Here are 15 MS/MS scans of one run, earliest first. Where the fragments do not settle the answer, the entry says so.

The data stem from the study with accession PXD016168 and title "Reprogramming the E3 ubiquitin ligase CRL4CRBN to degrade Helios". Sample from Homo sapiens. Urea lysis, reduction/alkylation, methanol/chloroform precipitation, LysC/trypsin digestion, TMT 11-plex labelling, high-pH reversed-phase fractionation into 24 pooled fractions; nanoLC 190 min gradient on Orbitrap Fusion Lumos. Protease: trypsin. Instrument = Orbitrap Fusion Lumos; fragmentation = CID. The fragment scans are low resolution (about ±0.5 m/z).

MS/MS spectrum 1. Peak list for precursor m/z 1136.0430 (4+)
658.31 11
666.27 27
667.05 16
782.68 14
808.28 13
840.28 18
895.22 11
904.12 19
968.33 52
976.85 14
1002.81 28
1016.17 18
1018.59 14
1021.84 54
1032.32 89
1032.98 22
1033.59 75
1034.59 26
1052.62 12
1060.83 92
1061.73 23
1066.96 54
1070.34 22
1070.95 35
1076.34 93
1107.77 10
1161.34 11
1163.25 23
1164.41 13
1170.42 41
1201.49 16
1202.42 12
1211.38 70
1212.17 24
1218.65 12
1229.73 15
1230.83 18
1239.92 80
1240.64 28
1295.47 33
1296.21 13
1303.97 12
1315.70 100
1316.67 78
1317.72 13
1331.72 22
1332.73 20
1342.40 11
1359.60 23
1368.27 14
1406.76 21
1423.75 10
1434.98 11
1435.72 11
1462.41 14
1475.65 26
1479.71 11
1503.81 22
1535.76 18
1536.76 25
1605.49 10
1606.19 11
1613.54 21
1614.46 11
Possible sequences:
1. [TMT6plex]-MRPQPYGGTNPYSQQQGPPSGPQQGHGYPGQPYGSQTPQR with an M+1 precursor (low)
2. [TMT6plex]-MRPQPYGGTN[Deamidated]PYSQQQGPPSGPQQGHGYPGQPYGSQTPQR (very low)
3. [TMT6plex]-MRPQPYGGTNPYSQQ[Deamidated]QGPPSGPQQGHGYPGQPYGSQTPQR (very low)
4. [TMT6plex]-MRPQPYGGTNPYSQQQGPPSGPQQ[Deamidated]GHGYPGQPYGSQTPQR (very low)
Ion assignments (first sequence):
1315.70,y12+
1076.34,b28+++
1060.83,b17++
1032.32,b16++
1239.92,y24++
1316.67,y12+ iso1
1033.59,y9+
1211.38,y23++
1021.84,b27+++
968.33,b15++
1070.95,y20++ or y30+++
1002.81,b26+++ or b6+
1034.59,y9+ iso1
1475.65,y28++
1331.72,b10+
1613.54,b28++
1332.73,b10+ iso1
904.12,b14++
1535.76,y14+
840.28,b13++
1201.49,b20++ or y11-NH3+
1229.73,b21++
1218.65,y11+
1434.98,b25++
1342.40,b23++ or y38+++
1605.49,y30++

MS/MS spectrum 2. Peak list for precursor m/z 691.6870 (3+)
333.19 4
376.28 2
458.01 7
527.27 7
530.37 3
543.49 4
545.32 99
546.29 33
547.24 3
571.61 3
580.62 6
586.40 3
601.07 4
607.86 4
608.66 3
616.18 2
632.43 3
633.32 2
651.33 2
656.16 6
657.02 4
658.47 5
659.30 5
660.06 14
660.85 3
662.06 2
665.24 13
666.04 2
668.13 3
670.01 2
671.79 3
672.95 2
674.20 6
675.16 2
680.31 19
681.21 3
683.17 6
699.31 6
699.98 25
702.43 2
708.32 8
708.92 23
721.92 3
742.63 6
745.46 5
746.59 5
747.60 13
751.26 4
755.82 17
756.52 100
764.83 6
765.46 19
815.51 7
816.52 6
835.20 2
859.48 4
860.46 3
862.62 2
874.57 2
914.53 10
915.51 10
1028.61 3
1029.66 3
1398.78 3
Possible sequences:
1. [TMT6plex]-ATENGLVNGENSIPN[Deamidated]GTR (high)
Ion assignments:
545.32,y5+
546.29,y5+ iso1
755.82,b13-H2O++
665.24,b11++
914.53,b7+
815.51,b6+
527.27,y5-H2O+
745.46,y7+
658.47,y6+
607.86,b10++
333.19,y3+
543.49,b9++
859.48,y8+
1028.61,b8+
702.43,b5+

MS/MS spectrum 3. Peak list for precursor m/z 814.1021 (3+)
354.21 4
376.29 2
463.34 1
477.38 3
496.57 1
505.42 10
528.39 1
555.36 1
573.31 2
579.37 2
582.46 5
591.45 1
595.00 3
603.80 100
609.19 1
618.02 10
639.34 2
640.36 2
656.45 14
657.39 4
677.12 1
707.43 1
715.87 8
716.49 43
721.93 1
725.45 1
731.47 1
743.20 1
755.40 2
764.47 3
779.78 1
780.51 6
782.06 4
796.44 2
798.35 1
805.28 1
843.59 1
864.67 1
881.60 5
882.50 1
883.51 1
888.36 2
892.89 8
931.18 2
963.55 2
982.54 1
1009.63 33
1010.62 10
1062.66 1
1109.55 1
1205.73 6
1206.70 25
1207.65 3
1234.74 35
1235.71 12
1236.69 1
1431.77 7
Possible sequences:
1. [TMT6plex]-IGQQPQQPGAPPQ[Deamidated]QDYTK[TMT6plex] (high)
2. [TMT6plex]-IGQQPQQPGAPPQQ[Deamidated]DYTK[TMT6plex] (very low)
Ion assignments (first sequence):
603.80,y8++
716.49,y11++
1234.74,b10+
1009.63,b7+
1206.70,y8+
656.45,b4+
1235.71,b10+ iso1
618.02,b10++
505.42,b7++
1010.62,b7+ iso1
892.89,y14++
1431.77,y11+
780.51,y12++
881.60,b6+
582.46,b9++
1207.65,y8+ iso1
477.38,y2+
755.40,y4+
640.36,y3+
882.50,b6+ iso1

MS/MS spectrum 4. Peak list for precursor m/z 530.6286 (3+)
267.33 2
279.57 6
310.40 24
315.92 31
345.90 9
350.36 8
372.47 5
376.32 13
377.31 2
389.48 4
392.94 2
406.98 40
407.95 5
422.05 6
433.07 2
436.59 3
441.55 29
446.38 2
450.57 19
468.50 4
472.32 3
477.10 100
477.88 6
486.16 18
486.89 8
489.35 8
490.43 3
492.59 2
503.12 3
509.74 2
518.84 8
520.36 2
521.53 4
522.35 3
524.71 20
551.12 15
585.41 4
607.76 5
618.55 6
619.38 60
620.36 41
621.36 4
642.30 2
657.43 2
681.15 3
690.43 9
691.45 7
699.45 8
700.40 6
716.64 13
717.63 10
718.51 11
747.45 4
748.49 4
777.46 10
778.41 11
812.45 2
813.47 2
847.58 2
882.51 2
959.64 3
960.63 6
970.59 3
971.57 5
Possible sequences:
1. [TMT6plex]-QNINLSAPIM[Oxidation]SR with an M+1 precursor (very high)
Ion assignments:
477.10,b7-H2O++
619.38,y5+
406.98,b5++
441.55,b6-H2O++
310.40,y5++
524.71,prec-H2O+++
450.57,b6++
486.16,b7++
777.46,y7+
345.90,y6++
690.43,y6+
350.36,b4++
699.45,b4+
585.41,b3+
389.48,y7++
970.59,b7+
472.32,b2+
812.45,b5+

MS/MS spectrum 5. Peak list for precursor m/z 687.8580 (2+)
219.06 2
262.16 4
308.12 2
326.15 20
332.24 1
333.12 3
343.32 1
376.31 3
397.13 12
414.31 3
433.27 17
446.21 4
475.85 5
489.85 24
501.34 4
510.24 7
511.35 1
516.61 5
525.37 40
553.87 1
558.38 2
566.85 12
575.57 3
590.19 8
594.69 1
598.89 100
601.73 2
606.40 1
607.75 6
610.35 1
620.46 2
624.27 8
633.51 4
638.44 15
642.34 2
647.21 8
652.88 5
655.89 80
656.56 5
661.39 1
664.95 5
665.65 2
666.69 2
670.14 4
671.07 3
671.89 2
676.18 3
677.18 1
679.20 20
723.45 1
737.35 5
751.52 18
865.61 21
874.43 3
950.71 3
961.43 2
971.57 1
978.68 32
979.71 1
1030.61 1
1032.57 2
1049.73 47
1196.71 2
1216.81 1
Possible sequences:
1. [TMT6plex]-LASHLNLAM[Oxidation]C[Carbamidomethyl] (very high)
Ion assignments:
598.89,b9++
1049.73,b8+
525.37,b8++
978.68,b7+
489.85,b7++
865.61,b6+
679.20,prec-H2O++
326.15,y2+
751.52,b5+
433.27,b6++
638.44,b4+
397.13,y3+
624.27,y5+
510.24,y4+
737.35,y6+
501.34,b3+
376.31,b5++
414.31,b2+
950.71,a7+
874.43,y7+
961.43,y8+
1196.71,b9+
620.46,b4-H2O+
979.71,b7+ iso1
343.32,b1+
511.35,y4+ iso1

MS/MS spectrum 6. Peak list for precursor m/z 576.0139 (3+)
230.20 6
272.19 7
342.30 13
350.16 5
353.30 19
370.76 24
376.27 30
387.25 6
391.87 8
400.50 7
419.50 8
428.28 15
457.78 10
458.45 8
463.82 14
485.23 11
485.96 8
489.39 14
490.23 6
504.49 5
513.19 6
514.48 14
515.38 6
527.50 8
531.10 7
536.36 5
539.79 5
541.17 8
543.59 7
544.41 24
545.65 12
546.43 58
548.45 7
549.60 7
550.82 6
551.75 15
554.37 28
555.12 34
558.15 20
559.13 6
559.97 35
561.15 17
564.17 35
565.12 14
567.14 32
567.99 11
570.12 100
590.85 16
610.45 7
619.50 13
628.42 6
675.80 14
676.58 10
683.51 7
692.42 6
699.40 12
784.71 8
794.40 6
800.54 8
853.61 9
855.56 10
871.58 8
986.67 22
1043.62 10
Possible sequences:
1. [TMT6plex]-LLATATAN[Deamidated]GHGLK[TMT6plex] (very high)
Ion assignments:
570.12,prec-H2O+++
546.43,y3+
376.27,y1+
370.76,y5++
986.67,b8+
590.85,b10++
428.28,y6++ or a2+
463.82,y7++
675.80,b12++
489.39,y2+
514.48,y8++
342.30,y4++
619.50,b11++
699.40,b5+
855.56,y6+
1043.62,b9+
527.50,b3+
391.87,b6-H2O++
800.54,b6+
871.58,b7+
683.51,y4+
628.42,b4+
490.23,y2+ iso1
692.42,y12++

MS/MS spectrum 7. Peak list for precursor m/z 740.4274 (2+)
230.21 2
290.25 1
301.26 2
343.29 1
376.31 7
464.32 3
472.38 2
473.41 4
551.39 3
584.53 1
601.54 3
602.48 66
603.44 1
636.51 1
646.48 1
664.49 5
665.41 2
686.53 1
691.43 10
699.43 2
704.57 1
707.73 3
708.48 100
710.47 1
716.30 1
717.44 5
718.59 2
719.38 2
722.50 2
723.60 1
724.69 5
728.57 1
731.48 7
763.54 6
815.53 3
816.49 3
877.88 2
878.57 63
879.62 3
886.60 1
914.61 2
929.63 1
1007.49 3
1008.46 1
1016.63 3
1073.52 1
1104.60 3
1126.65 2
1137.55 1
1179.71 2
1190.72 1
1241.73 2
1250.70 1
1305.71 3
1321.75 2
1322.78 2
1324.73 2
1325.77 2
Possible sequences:
1. [TMT6plex]-AYSLVDPEK[TMT6plex] (very high)
Ion assignments:
602.48,y3+
878.57,b6+
731.48,prec-H2O++
376.31,y1+
763.54,b5+
664.49,b4+
717.44,y4+
551.39,b3+
879.62,b6+ iso1
1104.60,b8+
464.32,b2+
1016.63,y7+
665.41,b4+ iso1
1179.71,y8+
718.59,y4+ iso1
603.44,y3+ iso1

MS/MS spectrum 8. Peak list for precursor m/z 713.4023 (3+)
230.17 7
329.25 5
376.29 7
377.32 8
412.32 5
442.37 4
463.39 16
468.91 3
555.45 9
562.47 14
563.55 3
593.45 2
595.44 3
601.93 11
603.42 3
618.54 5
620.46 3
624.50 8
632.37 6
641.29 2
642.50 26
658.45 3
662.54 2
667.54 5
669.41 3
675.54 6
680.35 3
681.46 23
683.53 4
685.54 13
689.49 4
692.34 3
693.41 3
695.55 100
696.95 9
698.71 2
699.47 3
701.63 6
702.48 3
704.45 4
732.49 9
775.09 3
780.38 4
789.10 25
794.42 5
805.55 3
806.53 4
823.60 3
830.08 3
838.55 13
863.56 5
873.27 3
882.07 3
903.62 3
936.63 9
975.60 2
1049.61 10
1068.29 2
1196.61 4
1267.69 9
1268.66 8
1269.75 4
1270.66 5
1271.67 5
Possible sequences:
1. [TMT6plex]-DIHLDLPSN[Deamidated]NNLVSK[TMT6plex] (moderate)
2. [TMT6plex]-DIHLDLPSNNN[Deamidated]LVSK[TMT6plex] (very low)
3. [TMT6plex]-DIHLDLPSNN[Deamidated]NLVSK[TMT6plex] (very low)
Ion assignments (first sequence):
789.10,b12++
463.39,y2+
562.47,y3+
838.55,b13++
601.93,y9++
936.63,b6+
732.49,b11++
376.29,y1+
618.54,b9++
412.32,b5++
468.91,b6++
823.60,b5+
882.07,b14++
805.55,b5-H2O+
595.44,b3+
563.55,y3+ iso1
903.62,y6+

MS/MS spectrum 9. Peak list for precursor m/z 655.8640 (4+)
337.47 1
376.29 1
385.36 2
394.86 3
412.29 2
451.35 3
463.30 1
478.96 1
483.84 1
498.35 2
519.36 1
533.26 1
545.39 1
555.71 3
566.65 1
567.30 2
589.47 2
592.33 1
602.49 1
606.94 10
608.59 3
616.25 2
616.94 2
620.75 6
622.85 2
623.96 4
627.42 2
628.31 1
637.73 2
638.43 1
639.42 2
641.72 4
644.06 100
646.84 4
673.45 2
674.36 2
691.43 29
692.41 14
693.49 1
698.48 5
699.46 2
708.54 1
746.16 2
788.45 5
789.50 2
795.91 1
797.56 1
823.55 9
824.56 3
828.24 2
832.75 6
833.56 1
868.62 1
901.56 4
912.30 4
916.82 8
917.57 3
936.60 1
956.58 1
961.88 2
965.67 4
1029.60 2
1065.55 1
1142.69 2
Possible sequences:
1. [TMT6plex]-QFSVPPAPTRPSC[Carbamidomethyl]PAVAEIPLR with an M+1 precursor (very high)
Ion assignments:
644.06,y18+++
691.43,b4+
692.41,b4+ iso1
606.94,y11++
823.55,y15-H2O++
916.82,y17++
832.75,y15++
698.48,y6+
788.45,b5+
965.67,y9+
912.30,b15++
627.42,y5+
673.45,b4-H2O+
699.46,y6+ iso1
789.50,b5+ iso1

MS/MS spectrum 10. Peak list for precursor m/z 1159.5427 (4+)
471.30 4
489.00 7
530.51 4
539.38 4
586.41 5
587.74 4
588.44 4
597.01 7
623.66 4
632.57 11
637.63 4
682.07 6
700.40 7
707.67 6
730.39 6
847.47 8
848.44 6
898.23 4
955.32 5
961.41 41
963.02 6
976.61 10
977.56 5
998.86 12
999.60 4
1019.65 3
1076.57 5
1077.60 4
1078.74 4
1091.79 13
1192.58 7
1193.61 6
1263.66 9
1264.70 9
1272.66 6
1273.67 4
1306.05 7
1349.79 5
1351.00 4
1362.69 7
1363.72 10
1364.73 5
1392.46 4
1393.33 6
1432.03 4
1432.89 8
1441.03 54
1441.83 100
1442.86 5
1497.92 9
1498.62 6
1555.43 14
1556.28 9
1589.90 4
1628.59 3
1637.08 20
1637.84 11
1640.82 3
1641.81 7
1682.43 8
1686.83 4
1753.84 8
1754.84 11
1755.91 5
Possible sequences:
1. [TMT6plex]-LQDNFETDAVYDLPSSSEDQLLEHAEGQPVAC[Carbamidomethyl]N[Deamidated]GHC[Carbamidomethyl]K[TMT6plex] with an M+2 precursor (high)
Ion assignments:
1441.03,y24++
998.86,y25+++
632.57,b9++
1754.84,b13+ iso1
976.61,b6+
1263.66,b9+
1264.70,b9+ iso1
1753.84,b13+
847.47,b5+
1362.69,b10+
700.40,b4+
1192.58,b8+
730.39,y4+
1272.66,y9+
1193.61,b8+ iso1
977.56,b6+ iso1
1076.57,y7+
586.41,b3+
1273.67,y9+ iso1
588.44,y8++
1077.60,b7+
471.30,b2+
1640.82,b12+

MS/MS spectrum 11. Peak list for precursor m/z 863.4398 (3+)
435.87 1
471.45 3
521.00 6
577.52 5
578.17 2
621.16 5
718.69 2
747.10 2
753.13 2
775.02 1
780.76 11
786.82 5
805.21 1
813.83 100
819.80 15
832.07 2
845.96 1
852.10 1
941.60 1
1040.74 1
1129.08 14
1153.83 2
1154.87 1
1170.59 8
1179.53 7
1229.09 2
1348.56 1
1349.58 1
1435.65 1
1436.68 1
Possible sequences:
1. [TMT6plex]-GTLQLAGAVISPSDEDSHTFTVN (high)
Ion assignments:
813.83,b6+
819.80,b22+++
1179.53,b21++
521.00,b9++
621.16,b11++
577.52,b10++
471.45,b8++
1153.83,b10+
1040.74,b9+
1436.68,y13+ iso1
1435.65,y13+
1348.56,y12+
1154.87,b10+ iso1
1349.58,y12+ iso1

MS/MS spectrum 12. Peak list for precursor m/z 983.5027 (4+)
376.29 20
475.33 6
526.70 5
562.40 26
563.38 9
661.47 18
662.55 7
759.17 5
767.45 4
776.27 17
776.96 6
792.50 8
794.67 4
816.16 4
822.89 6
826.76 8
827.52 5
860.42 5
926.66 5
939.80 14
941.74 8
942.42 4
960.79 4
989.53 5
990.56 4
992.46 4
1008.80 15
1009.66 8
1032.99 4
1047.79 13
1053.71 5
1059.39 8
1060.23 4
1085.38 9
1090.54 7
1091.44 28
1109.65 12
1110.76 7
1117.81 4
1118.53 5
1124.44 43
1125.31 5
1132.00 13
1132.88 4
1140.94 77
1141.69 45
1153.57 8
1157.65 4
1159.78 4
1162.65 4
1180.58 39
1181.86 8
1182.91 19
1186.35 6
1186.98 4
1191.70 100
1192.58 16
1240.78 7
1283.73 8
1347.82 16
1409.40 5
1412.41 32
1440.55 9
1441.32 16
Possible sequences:
1. [TMT6plex]-GLVEPVNVVDN[Ammonia-loss]GDGTHTVTYTPSQEGPYMVSVK[TMT6plex] (very low)
2. [TMT6plex]-GLVEPVN[Ammonia-loss]VVDNGDGTHTVTYTPSQEGPYMVSVK[TMT6plex] (very low)
Ion assignments (first sequence):
1140.94,b20++
562.40,y3+
376.29,y1+
661.47,y4+
776.27,y12++
1008.80,b18++
1132.00,b20-H2O++ or b20-NH3++
1109.65,y8+
563.38,y3+ iso1
1440.55,b26++
826.76,y13++
792.50,y5+
662.55,y4+ iso1
1110.76,y8+ iso1
475.33,y2+

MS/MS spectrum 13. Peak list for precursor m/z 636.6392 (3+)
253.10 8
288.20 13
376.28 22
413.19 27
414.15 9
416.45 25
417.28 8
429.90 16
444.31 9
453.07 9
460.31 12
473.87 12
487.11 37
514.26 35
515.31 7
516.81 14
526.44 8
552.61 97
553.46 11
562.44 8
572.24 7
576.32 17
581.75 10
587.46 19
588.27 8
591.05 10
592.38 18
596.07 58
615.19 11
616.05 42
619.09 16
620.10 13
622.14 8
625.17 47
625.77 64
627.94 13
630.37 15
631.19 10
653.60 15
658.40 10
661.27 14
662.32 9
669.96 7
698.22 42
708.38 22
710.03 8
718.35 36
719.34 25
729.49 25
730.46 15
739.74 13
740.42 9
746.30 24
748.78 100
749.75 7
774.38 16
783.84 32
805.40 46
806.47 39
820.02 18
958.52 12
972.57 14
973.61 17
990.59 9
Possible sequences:
1. [TMT6plex]-VMGIVENMSGFTC[Carbamidomethyl]PH (high)
Ion assignments:
748.78,b12++
552.61,b8++
596.07,b9++
805.40,y7+
698.22,b11++
487.11,b7++
718.35,y6+
514.26,y4+
413.19,y3+
729.49,b5+
630.37,b4+
730.46,b5+ iso1
972.57,b7+
661.27,y5+
460.31,b2+
414.15,y3+ iso1
253.10,y2+
515.31,y4+ iso1

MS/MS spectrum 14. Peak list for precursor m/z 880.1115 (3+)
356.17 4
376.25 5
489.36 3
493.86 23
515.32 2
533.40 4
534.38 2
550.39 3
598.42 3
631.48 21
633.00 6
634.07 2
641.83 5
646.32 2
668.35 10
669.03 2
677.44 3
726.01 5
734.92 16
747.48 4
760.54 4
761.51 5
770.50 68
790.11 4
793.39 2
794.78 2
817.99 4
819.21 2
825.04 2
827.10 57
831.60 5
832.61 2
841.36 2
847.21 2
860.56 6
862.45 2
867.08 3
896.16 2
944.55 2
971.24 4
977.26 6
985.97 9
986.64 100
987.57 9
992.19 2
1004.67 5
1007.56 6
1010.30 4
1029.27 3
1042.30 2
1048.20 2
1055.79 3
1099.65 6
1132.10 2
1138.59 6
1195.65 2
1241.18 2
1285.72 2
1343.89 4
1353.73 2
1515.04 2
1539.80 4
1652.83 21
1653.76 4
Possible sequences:
1. [TMT6plex]-N[Deamidated]GMTLLM[Oxidation]MGSADALPEEPSAK[TMT6plex] (high)
2. [TMT6plex]-N[Deamidated]GMTLLMM[Oxidation]GSADALPEEPSAK[TMT6plex] (very low)
Ion assignments (first sequence):
986.64,y7+
770.50,b13++
827.10,b14++
493.86,y7++
631.48,y4+
1652.83,b14+
734.92,b12++
668.35,b11-H2O++
987.57,y7+ iso1
860.56,b6+
1007.56,b7+
633.00,b10-H2O++
1099.65,y8+
1138.59,b8+
376.25,y1+
726.01,b12-H2O++
1004.67,b17++
641.83,b10++
761.51,b13-H2O++
817.99,b14-H2O++
1653.76,b14+ iso1
760.54,y5+
1539.80,b13+
747.48,b5+
533.40,b3+
677.44,b11++
550.39,y8++
1353.73,b11+
1285.72,y10+
1195.65,b9+

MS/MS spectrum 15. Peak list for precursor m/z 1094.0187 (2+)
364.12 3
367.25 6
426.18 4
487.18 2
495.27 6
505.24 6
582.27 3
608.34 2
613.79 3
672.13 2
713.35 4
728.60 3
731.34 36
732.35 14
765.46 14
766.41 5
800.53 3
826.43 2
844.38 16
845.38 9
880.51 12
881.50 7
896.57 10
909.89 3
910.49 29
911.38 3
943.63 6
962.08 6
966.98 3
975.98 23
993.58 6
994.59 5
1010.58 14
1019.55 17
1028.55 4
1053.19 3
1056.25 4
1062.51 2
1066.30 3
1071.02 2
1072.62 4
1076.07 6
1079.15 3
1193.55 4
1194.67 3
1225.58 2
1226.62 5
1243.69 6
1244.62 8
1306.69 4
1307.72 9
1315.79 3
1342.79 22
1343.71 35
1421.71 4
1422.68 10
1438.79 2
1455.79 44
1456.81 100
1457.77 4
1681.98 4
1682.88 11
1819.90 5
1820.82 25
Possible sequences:
1. [TMT6plex]-HPWDDISYVLPEHMSM with an M+1 precursor (very high)
Ion assignments:
1455.79,b10+
731.34,y6+
910.49,y15++
1342.79,b9+
844.38,y7+
732.35,y6+ iso1
765.46,b4+
880.51,b5+
845.38,y7+ iso1
881.50,b5+ iso1
367.25,b1+
505.24,y4+
993.58,b6+
1243.69,b8+
943.63,y8+
766.41,b4+ iso1
1819.90,y15+
1226.62,b8-NH3+
1306.69,y11+
1421.71,y12+
713.35,y6-H2O+
1681.98,b12+
1193.55,y10+
1194.67,y10+ iso1
1062.51,b7-H2O+
826.43,y7-H2O+
487.18,y4-H2O+
1225.58,b8-H2O+
1438.79,b10-NH3+